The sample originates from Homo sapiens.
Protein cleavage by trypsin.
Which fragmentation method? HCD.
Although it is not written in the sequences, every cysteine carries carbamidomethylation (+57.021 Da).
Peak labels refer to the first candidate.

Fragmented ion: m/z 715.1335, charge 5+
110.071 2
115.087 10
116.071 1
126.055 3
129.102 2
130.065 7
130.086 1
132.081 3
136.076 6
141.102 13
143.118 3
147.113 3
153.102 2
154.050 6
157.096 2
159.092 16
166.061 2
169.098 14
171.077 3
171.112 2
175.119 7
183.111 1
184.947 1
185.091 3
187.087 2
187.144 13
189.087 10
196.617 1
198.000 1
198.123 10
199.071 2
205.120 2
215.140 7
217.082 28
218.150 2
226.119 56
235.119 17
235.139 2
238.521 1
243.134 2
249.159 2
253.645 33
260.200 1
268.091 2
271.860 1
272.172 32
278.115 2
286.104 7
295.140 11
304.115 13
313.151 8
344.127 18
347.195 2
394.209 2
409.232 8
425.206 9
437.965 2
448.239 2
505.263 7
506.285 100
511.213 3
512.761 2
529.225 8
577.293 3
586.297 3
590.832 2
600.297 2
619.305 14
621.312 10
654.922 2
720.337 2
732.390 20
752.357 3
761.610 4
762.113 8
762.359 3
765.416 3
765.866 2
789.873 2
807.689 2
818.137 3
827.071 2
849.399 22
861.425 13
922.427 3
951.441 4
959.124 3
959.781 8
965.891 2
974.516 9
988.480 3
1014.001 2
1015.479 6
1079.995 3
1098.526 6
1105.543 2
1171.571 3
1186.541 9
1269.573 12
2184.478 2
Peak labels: y(1) +R = 175.119; y(2) +P = 272.172; y(3) +H = 409.232; y(3)++ = 205.120; y(4) +P = 506.285; y(4)++ = 253.645; y(5) +D = 621.312; y(6) +M = 752.357; y(7) +P = 849.399; y(7)++ = 425.206; y(23)+++ = 959.124; b(2) +SE = 217.082; b(3) +S = 304.115; b(5) +PQ = 529.225; b(14)++ = 762.359; b(2)-H2O = 199.071; b(3)-H2O = 286.104; b(5)-H2O = 511.213; a(2) = 189.087; internal PA-CO = 141.102; internal SP-CO = 157.096; internal PA = 169.098; internal SP = 185.091; internal PQ-CO = 198.123; internal PQ = 226.119; internal PH = 235.119; internal SPQ-H2O = 295.140; internal SPQ = 313.151; internal PMD = 344.127; internal PQPA = 394.209; imm H = 110.071; imm W = 159.092
First choice: SESPQPAPDWGSQRPFHRFDDVWPMDPHPR, strong
Modified residues: none; Elemental formula: C160H223N47O46S; Monoisotopic mass: 3570.6276 Da; Precursor error: +1.0 ppm; Share of listed intensity explained: 64%; Bond coverage: 12 of 29; From protein: HCLS1-associated protein X-1 (HAX1, O00165); Residues: 151-180; Neutral mass: 3570.631 Da